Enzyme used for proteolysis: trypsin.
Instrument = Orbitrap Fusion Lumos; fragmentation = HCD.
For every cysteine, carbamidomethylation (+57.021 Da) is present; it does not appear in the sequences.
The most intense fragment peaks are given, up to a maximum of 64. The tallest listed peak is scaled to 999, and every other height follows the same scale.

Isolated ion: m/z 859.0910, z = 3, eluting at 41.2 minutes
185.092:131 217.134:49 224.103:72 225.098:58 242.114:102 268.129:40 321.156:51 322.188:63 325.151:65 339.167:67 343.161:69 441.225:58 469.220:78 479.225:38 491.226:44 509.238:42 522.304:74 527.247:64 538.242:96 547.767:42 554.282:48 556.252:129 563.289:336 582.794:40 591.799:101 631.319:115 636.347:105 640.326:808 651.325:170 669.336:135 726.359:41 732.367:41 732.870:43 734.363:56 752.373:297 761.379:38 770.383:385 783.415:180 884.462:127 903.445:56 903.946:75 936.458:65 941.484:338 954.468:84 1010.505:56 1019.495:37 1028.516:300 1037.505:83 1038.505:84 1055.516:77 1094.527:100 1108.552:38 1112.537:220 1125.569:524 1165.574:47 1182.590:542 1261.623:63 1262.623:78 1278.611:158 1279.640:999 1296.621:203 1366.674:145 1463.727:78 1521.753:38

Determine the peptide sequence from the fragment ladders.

With a charge of 3+, the precursor at m/z 859.0910 amounts to 2574.251 Da as a neutral molecule.

y series, read from the C-terminus, starting from water plus a proton (19.018):
y2 322.188: +303.170 = a gap, perhaps F + R
y4 522.304: +200.116 = a gap, perhaps L/I + S, or T + V
y5 636.347: +114.043 = N
y6 783.415: +147.068 = F
y7 884.462: +101.047 = T
y8 941.484: +57.022 = G
y9 1028.516: +87.032 = S
y10 1125.569: +97.053 = P
y11 1182.590: +57.021 = G
y12 1279.640: +97.050 = P
y13 1366.674: +87.034 = S
y14 1463.727: +97.053 = P
Intact peptide (MH+) less the final y ion: 1111.53 = a gap, not read here

b ladder (N-terminus first), start = proton (1.007):
b ion 469.220: +468.213 = a gap, not read here
b ion 556.252: +87.032 = S
b ion 669.336: +113.084 = L/I
b ion 770.383: +101.047 = T
b ion 954.468: +184.085 = a gap, perhaps P + S
b ion 1055.516: +101.048 = T
b ion 1112.537: +57.021 = G
b ion 1296.621: +184.084 = a gap, perhaps P + S

So far the sequence reads {468.213}SLT{184.085}TGPSPGPSGTFN{200.116}{303.170}, with masses in place of the unread parts. I and L are not distinguished.

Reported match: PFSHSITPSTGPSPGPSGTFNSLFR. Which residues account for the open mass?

468.213 Da is PFSH, whose residues add up to 468.212.
184.085 Da is PS, whose residues add up to 184.085.
200.116 Da is SL, whose residues add up to 200.116.
303.170 Da is FR, whose residues add up to 303.170.
Whole peptide: calculated 2574.250 Da, measured 2574.251.

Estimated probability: 98%
Interpreted peaks: y12 at 1279.640 | y12++ at 640.326 | y11 at 1182.590 | y10 at 1125.569 | b7 at 770.383 | y8 at 941.484 | y10++ at 563.289 | y9 at 1028.516 | b7-H2O at 752.373 | b11 at 1112.537 | b13 at 1296.621 | y6 at 783.415 | b6-H2O at 651.325 | b13-H2O at 1278.611 | y13 at 1366.674 | b6 at 669.336 | internal-PS at 185.092 | b5 at 556.252 | y7 at 884.462 | y12-H2O++ at 631.319 | y5 at 636.347 | internal-GPS at 242.114 | y11++ at 591.799 | b11-H2O at 1094.527 | b5-H2O at 538.242 | b9 at 954.468 | b10-H2O M+1 at 1038.505 | b10-H2O at 1037.505 | y14 at 1463.727 | b4 at 469.220 | y12-NH3 at 1262.623 | b10 at 1055.516 | y18++ M+1 at 903.946 | y4 at 522.304 | internal-GPS-H2O at 224.103 | internal-PSTG at 343.161 | internal-GPSP at 339.167 | b9-H2O at 936.458 | internal-PSTGPS at 527.247 | y12-H2O at 1261.623 | y2 at 322.188 | internal-SH at 225.098 | a4 at 441.225 | y18++ at 903.445 | y20++ at 1010.505 | a2 at 217.134 | y10-H2O++ at 554.282 | y11-NH3 at 1165.574 | y14++ M+1 at 732.870 | b11-H2O++ at 547.767 | y14++ at 732.367 | y11-H2O++ at 582.794 | y10-NH3 at 1108.552